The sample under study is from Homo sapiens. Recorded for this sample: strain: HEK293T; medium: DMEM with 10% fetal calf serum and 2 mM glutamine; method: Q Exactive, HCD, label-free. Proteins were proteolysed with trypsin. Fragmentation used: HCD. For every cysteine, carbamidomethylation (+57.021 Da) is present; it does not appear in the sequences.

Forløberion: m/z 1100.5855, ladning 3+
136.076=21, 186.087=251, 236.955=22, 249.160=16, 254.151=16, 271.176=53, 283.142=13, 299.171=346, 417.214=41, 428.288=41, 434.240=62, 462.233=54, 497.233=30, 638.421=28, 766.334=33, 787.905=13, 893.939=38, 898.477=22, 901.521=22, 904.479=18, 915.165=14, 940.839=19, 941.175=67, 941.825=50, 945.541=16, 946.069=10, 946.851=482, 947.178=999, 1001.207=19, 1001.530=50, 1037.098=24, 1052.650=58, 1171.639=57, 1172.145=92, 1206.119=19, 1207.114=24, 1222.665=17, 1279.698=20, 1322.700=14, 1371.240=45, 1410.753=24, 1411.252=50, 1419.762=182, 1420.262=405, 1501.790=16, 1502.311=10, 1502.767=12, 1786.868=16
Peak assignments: 136.076 imm Y, 186.087 b2, 271.176 a3, 299.171 b3, 428.288 y4, 434.240 a4, 462.233 b4, 497.233 internal PPSNT, 638.421 y6, 901.521 y18^2, 1037.098 y21^2, 1052.650 y10, 1171.639 y24^2, 1172.145 y24^2 M+1, 1322.700 y27^2, 1371.240 y28^2, 1410.753 y29-H2O^2, 1411.252 y29-NH3^2, 1419.762 y29^2, 1420.262 y29^2 M+1
Candidates: {"ANLYPPSNTPGDALSPGGGLRPN(deam)GQTKPLPALK": "90%"}
Modifications: deamidation on N23 | Calculated monoisotopic mass: 3298.7310 Da | Precursor error: +1.1 ppm | From protein: Egl nine homolog 1 (EGLN1, Q9GZT9) | Precursor neutral mass: 3298.735 Da